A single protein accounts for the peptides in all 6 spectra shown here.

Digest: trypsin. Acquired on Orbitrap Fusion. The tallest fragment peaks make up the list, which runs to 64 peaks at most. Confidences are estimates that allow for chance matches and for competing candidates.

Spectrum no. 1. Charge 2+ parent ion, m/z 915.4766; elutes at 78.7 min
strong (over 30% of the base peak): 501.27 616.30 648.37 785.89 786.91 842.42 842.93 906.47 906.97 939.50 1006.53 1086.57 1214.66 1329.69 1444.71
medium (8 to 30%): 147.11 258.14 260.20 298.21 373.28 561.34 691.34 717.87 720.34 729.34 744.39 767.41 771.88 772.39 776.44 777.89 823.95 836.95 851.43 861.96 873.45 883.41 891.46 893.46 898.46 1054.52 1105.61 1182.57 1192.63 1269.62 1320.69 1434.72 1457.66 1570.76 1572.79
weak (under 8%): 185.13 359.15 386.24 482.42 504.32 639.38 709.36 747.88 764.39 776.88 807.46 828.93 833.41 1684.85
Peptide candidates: {"TGVKDDKFYQSGMLLK": "secure, 99%"}
Assigned peaks: {"y1": 147.11, "b3": 258.14, "y2": 260.20, "y3": 373.28, "b4": 386.24, "b5": 501.27, "y4": 504.32, "y5": 561.34, "b6": 616.30, "y6": 648.37, "b13-H2O++": 720.34, "b13++": 729.34, "b7": 744.39, "y7": 776.44, "b14-H2O++": 776.88, "y13-H2O++": 777.89, "b14++": 785.89, "y13++": 786.91, "b15-H2O++": 833.41, "b15++": 842.42, "b15++ isotope": 842.93, "b8-H2O": 873.45, "b8": 891.46, "precursor-H2O++": 906.47, "precursor-NH3++": 906.97, "y8": 939.50, "b9": 1054.52, "y9": 1086.57, "b10": 1182.57, "y10": 1214.66, "b11": 1269.62, "y11": 1329.69, "y12": 1444.71, "b13": 1457.66, "b14": 1570.76, "y13": 1572.79}
Further peaks fit a co-eluting peptide: AIIVNQSVPGTTEAFRK (2+, m/z 916.01): b2 185.13, b3 298.21, b6 639.38, y9 1006.53, y10 1105.61, y11 1192.63, y12 1320.69, y13 1434.72

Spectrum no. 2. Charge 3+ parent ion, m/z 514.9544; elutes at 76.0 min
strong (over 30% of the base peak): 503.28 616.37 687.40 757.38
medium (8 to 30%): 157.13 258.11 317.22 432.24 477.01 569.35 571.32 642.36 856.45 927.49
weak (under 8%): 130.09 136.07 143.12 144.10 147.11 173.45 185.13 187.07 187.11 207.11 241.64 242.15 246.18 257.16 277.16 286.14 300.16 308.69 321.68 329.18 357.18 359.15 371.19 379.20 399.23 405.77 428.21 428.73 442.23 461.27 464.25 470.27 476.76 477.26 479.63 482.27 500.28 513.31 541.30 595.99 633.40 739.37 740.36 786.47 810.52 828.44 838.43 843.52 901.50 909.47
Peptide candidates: {"KGNVTAADVAIADAVK": "secure, 99%"}
Assigned peaks: {"y1-NH3": 130.09, "y1": 147.11, "internal-AI-CO": 157.13, "internal-AI": 185.13, "internal-AD": 187.07, "b5-H2O++": 241.64, "y2": 246.18, "internal-AAD": 258.11, "b6-H2O++": 277.16, "internal-ADV": 286.14, "internal-IAD": 300.16, "y6++": 308.69, "y3": 317.22, "b7++": 321.68, "internal-AADV": 357.18, "internal-TAAD": 359.15, "internal-AIAD": 371.19, "b8++": 379.20, "b4": 399.23, "b9++": 428.73, "y4": 432.24, "b10++": 464.25, "b5-H2O": 482.27, "b5": 500.28, "y5": 503.28, "b6": 571.32, "y6": 616.37, "b7": 642.36, "y7": 687.40, "b8-H2O": 739.37, "b8-NH3": 740.36, "b8": 757.38, "y8": 786.47, "b9-H2O": 838.43, "b9": 856.45, "y9": 901.50, "b10-H2O": 909.47, "b10": 927.49}

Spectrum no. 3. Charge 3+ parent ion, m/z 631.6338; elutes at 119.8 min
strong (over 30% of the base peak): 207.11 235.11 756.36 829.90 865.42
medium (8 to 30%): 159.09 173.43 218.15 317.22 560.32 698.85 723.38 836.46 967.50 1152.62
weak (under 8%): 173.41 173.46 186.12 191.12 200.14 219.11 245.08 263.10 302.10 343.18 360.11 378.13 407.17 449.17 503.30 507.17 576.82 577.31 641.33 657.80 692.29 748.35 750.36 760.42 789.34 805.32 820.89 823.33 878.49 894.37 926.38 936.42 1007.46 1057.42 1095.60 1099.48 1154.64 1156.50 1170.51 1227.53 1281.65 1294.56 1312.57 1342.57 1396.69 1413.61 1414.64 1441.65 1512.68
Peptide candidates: {"YAFDDEGKMLYGWVAK": "secure, 99%"}
Assigned peaks: {"imm W": 159.09, "internal-GK": 186.12, "internal-AF-CO": 191.12, "y2-H2O": 200.14, "a2": 207.11, "y2": 218.15, "internal-AF": 219.11, "b2": 235.11, "internal-DE": 245.08, "internal-FD": 263.10, "internal-DEG": 302.10, "y3": 317.22, "internal-GWV": 343.18, "internal-DDE": 360.11, "internal-FDD": 378.13, "internal-YGW": 407.17, "internal-AFDD": 449.17, "y4": 503.30, "internal-FDDE": 507.17, "y5": 560.32, "y10++": 576.82, "y11++": 641.33, "y12++": 698.85, "y6": 723.38, "y13++": 756.36, "y14-H2O++": 820.89, "y14++": 829.90, "y7": 836.46, "y15++": 865.42, "b8": 926.38, "y8": 967.50, "b9": 1057.42, "y9": 1095.60, "y10": 1152.62, "b10": 1170.51, "y12": 1396.69}

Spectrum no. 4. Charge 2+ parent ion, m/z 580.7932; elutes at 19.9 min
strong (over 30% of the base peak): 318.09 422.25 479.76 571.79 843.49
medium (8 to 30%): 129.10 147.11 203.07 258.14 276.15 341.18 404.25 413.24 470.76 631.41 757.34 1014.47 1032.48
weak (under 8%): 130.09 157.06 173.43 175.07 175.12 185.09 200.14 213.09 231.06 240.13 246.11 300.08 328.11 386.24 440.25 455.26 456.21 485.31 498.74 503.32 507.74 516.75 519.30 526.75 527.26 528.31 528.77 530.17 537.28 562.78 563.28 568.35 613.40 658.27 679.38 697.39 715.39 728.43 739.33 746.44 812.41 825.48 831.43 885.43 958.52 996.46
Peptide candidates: {"SDDPDKVKEK": "secure, 99%"}
Assigned peaks: {"y1-H2O": 129.10, "y1-NH3": 130.09, "y1": 147.11, "a2": 175.07, "internal-DP-CO": 185.09, "b2": 203.07, "internal-DP": 213.09, "internal-DD": 231.06, "y2-H2O": 258.14, "y2": 276.15, "b3-H2O": 300.08, "b3": 318.09, "internal-DDP": 328.11, "internal-PDK": 341.18, "y3-H2O": 386.24, "y3": 404.25, "y7-H2O++": 413.24, "y7++": 422.25, "internal-PDKV": 440.25, "internal-DPDK": 456.21, "y8-H2O++": 470.76, "y8++": 479.76, "y4-H2O": 485.31, "b9-H2O++": 498.74, "y4": 503.32, "b9++": 507.74, "b5": 530.17, "y9++": 537.28, "internal-PDKVK": 568.35, "precursor-H2O++": 571.79, "y5-H2O": 613.40, "y5": 631.41, "b6": 658.27, "internal-PDKVKE": 697.39, "y6-H2O": 728.43, "b7-H2O": 739.33, "y6": 746.44, "b7": 757.34, "y7-H2O": 825.48, "y7": 843.49, "b8": 885.43, "y8": 958.52, "b9-H2O": 996.46, "b9": 1014.47}

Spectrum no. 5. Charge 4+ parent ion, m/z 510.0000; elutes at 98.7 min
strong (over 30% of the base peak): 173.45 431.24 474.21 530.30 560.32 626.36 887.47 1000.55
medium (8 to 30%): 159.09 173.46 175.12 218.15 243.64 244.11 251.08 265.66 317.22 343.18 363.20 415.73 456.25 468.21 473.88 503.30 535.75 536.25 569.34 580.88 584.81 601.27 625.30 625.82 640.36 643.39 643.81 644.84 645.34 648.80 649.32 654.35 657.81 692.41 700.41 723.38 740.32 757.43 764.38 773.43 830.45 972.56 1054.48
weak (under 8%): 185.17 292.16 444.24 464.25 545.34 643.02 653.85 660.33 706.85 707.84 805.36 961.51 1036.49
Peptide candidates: {"KYAFDDEGKM[Oxidation]LYGWVAK": "secure, 99%"}
Assigned peaks: {"imm W": 159.09, "y2": 218.15, "y4-NH3++": 243.64, "b2": 292.16, "y3": 317.22, "internal-GWV": 343.18, "b3": 363.20, "y4": 503.30, "y5": 560.32, "y10++": 584.81, "b10++": 601.27, "b5": 625.30, "b11-H2O++": 648.80, "b11++": 657.81, "y12++": 706.85, "y6": 723.38, "b6": 740.32, "b9-H2O": 1036.49, "b9": 1054.48}

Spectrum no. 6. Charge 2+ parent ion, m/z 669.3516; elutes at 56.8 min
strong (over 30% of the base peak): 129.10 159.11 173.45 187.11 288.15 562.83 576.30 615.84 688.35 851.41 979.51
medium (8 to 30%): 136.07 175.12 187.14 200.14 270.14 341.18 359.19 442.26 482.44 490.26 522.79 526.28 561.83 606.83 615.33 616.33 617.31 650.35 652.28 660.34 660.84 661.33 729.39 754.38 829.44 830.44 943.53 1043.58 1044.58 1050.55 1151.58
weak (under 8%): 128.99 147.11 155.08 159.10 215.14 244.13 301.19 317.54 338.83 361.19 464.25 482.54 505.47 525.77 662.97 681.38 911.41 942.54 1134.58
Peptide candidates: {"SVTAKYAQQWR": "secure, 99%"}
Assigned peaks: {"imm Y": 136.07, "a2": 159.11, "y1": 175.12, "b2": 187.11, "internal-AK": 200.14, "b3-H2O": 270.14, "b3": 288.15, "internal-TAK": 301.19, "b4-H2O": 341.18, "b4": 359.19, "y2": 361.19, "internal-TAKY": 464.25, "y7++": 490.26, "y8++": 525.77, "y9++": 576.30, "y4": 617.31, "b6": 650.35, "precursor-H2O++": 660.34, "y5": 688.35, "y6": 851.41, "y7": 979.51, "y9": 1151.58}

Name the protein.
Glucan-binding YG repeat protein (ABID13_002364, A0ABV2FXG7, Enterocloster citroniae).

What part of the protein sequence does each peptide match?
KYAFDDEGKMLYGWVAK (138-154), YAFDDEGKMLYGWVAK (139-154), SDDPDKVKEK (230-239), SVTAKYAQQWR (284-294), TGVKDDKFYQSGMLLK (450-465), KGNVTAADVAIADAVK (502-517).

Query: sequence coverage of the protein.
Coverage 12% (70/583 residues).